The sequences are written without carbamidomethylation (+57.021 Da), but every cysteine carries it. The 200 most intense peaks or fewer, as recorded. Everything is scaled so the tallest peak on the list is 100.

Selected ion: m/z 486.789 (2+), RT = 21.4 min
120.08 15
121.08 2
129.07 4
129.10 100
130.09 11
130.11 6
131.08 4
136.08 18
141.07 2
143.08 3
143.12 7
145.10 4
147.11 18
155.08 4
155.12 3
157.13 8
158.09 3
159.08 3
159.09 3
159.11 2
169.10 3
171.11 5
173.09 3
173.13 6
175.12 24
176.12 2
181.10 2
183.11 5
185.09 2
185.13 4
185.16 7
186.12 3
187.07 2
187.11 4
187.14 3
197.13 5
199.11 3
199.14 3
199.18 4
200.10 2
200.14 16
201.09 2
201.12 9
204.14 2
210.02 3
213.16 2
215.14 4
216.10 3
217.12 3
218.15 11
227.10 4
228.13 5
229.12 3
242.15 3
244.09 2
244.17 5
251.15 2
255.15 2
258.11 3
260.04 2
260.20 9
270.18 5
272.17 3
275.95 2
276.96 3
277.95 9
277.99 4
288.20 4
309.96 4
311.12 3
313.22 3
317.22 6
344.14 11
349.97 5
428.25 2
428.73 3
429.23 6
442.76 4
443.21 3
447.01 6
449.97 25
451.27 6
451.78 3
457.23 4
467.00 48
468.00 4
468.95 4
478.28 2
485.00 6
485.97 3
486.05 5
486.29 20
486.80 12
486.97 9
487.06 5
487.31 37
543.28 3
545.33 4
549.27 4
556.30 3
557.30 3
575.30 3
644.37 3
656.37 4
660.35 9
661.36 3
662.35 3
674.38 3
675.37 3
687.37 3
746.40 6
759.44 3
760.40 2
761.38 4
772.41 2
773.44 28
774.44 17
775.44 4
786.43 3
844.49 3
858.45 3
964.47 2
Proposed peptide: KAVVEELGK
Reliability: strong
PTMs: none
Calculated monoisotopic mass: 971.5651 Da
Matched intensity: 30%
Order not shown by the fragments: none
Annotation: 147.11 is y1+, 204.14 is y2+, 317.22 is y3+, 575.30 is y5+, 674.38 is y6+, 773.44 is y7+, 844.49 is y8+, 200.14 is b2+, 656.37 is b6+, 129.10 is y1-H2O+, 130.09 is y1-NH3+, 186.12 is y2-H2O+, 187.11 is y2-NH3+, 428.25 is y4-H2O+, 429.23 is y4-NH3+, 183.11 is b2-NH3+, 478.28 is parent-NH3++, 130.11 is y1-H2O+ 13C, 774.44 is y7+ 13C, 775.44 is y7+ 13C2

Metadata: Sample conditions: material: tomb wall material. Digestion protease: trypsin. Recorded on Orbitrap Exploris 480.